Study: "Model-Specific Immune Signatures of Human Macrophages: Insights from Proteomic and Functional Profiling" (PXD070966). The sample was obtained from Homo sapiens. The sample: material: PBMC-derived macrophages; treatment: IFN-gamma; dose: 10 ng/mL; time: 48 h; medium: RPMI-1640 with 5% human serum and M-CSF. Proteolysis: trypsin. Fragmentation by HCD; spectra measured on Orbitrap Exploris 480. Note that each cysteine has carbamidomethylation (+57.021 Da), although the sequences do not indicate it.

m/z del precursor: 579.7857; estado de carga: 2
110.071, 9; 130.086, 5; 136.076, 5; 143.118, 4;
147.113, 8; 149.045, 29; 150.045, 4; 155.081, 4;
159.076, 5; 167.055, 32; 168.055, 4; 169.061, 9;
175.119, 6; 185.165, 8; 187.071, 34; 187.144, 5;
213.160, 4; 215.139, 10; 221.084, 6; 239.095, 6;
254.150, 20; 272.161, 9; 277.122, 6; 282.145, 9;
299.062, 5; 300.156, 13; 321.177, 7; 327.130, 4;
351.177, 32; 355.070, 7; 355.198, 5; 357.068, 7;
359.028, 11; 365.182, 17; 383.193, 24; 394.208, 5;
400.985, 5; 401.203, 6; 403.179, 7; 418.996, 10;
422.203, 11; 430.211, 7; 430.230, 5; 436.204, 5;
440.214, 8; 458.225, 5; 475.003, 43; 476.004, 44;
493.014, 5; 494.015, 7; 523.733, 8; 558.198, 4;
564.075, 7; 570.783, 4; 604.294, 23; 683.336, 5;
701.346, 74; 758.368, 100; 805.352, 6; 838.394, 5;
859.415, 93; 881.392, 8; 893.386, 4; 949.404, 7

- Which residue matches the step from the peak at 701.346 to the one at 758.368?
  The gap equals 57.022 and corresponds to glycine (G), which has a residue mass of 57.021.

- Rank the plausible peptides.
  EGITGPPADSSK, 0.99

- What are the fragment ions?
  130.09: y1-NH3; 147.11: y1; 155.08: internal-GP; 159.08: a2; 169.06: b2-H2O; 187.07: b2; 187.14: internal-IT-CO; 215.14: internal-IT; 272.16: a3; 282.15: b3-H2O; 300.16: b3; 321.18: y3; 351.18: y7++; 383.19: b4-H2O; 401.20: b4; 430.21: y9++; 430.23: a5; 436.20: y4; 440.21: b5-H2O; 458.23: b5; 570.78: precursor-H2O++; 604.29: y6; 683.34: y7-H2O; 701.35: y7; 758.37: y8; 838.39: b9; 859.42: y9

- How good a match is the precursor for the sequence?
  m/z (calc) = 579.7855; error = +0.4 ppm.